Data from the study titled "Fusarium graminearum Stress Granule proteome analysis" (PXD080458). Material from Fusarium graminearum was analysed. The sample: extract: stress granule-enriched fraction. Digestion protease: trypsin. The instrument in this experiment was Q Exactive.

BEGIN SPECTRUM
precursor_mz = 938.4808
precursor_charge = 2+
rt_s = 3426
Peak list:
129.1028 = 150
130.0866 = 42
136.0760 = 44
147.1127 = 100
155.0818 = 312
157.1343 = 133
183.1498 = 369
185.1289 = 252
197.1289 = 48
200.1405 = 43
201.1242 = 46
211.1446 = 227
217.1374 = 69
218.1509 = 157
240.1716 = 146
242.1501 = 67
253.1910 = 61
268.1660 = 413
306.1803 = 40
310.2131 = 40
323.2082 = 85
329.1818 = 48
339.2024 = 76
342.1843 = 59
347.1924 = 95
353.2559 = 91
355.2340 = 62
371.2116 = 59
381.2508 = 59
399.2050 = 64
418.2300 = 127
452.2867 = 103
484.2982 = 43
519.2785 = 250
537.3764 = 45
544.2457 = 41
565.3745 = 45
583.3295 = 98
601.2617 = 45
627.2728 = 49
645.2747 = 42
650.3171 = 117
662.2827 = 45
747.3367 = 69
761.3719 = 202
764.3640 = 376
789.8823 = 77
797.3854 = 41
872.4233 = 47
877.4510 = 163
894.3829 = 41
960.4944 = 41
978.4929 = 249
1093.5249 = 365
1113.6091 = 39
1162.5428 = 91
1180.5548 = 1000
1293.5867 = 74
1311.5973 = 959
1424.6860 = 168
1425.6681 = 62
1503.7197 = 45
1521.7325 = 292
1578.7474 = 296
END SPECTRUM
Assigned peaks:
ion	m/z
y1 +K	147.1127
y2 +A	218.1509
y3 +E	347.1924
y4 +A	418.2300
y5 +T	519.2785
y6 +M	650.3171
y7 +N	764.3640
y8 +I	877.4510
y9 +T	978.4929
y10 +D	1093.5249
y11 +S	1180.5548
y12 +M	1311.5973
y13 +I	1424.6860
y14 +P	1521.7325
y14^2	761.3719
y15 +G	1578.7474
y15^2	789.8823
b2 +LA	185.1289
b4 +IG	355.2340
b5 +P	452.2867
b6 +I	565.3745
y1-H2O	129.1028
y1-NH3	130.0866
y2-H2O	200.1405
y2-NH3	201.1242
y3-H2O	329.1818
y7-NH3	747.3367
y9-H2O	960.4944
y11-H2O	1162.5428
y12-H2O	1293.5867
y14-H2O	1503.7197
a2	157.1343
a6	537.3764
int GP	155.0818
int PI-CO	183.1498
int PI	211.1446
int AIG	242.1501
int IGP	268.1660
int AIGP	339.2024
int PIM	342.1843
int IGPI	381.2508
int GPIM	399.2050
int PIMSD	544.2457
Assignment: LAIGPIMSDTINMTAEAK, 99%
PTMs: none
Molecular formula: C80H138N20O27S2
Calculated monoisotopic mass: 1874.9482 Da
Precursor mass error: -0.6 ppm
Intensity explained: 87%
Bond coverage: 16 of 17
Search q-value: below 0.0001
Taxon: Gibberella zeae
Measured neutral mass: 1874.947 Da